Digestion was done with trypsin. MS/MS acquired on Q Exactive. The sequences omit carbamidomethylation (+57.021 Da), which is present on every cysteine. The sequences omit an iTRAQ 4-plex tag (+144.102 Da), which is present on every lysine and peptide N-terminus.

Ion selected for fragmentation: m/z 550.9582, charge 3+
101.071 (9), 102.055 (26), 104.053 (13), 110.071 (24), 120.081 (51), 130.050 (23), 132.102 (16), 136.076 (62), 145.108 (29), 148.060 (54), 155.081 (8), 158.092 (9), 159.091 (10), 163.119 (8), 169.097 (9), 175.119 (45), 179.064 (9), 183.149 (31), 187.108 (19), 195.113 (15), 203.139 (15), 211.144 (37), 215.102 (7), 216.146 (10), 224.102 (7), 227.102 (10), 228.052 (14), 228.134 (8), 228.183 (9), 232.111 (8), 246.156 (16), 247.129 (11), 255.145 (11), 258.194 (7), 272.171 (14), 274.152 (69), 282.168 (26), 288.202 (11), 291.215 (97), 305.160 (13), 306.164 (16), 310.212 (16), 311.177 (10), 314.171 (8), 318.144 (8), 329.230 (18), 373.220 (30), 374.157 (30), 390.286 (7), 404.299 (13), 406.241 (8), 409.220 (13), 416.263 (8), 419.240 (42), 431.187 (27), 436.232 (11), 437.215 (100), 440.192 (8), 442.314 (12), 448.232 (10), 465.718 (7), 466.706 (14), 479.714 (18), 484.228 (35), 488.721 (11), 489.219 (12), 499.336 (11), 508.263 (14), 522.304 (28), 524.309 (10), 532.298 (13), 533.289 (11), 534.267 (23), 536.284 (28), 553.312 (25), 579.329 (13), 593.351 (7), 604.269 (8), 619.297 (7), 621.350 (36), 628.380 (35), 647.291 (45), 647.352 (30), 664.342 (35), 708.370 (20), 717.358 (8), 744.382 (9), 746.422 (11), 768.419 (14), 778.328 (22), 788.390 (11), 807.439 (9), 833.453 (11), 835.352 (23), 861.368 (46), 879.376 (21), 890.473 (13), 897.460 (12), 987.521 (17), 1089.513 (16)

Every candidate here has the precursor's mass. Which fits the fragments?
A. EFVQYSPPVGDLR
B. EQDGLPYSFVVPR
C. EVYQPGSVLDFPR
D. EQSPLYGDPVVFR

Selected: C, EVYQPGSVLDFPR. Matches among the b and y ions: 3 for A, 3 for B, 13 for C and 3 for D.

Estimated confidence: secure
Identified fragments:
y(1)	175.119
y(2)	272.171
y(3)	419.240
y(4)	534.267
y(5)	647.352
y(6)	746.422
y(7)	833.453
y(8)	890.473
y(9)	987.521
b(1)	274.152
b(2)	373.220
b(3)	536.284
b(4)	664.342
y(1)-NH3	158.092
y(2)-NH3	255.145
a(1)	246.156
immonium Q	101.071
immonium E	102.055
immonium F	120.081
immonium Y	136.076
tag ion	145.108